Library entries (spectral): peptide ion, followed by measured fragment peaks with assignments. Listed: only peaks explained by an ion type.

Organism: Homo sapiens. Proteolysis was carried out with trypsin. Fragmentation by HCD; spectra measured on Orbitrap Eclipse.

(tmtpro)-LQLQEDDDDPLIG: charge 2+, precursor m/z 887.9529
	546.355=100% [b2]
	1376.644=76% [b9]
	659.438=66% [b3]
	787.496=58% [b4]
	418.297=56% [b1]
	183.148=46% [int PL-CO]
	916.538=27% [b5]
	211.143=26% [int PL]
	1358.635=17% [b9-H2O]
	1031.563=16% [b6]
	305.213=15% [cleaved tag]
	1261.617=13% [b8]
	631.443=12% [a3]
	390.302=11% [a1]
	231.060=10% [int DD]
	759.502=10% [a4]
	1146.589=10% [b7]
	189.122=7% [y2]
	399.258=7% [y4]
	346.087=6% [int DDD]
	518.361=6% [a2]
	242.149=6% [int QL]
Conf.: secure, 99%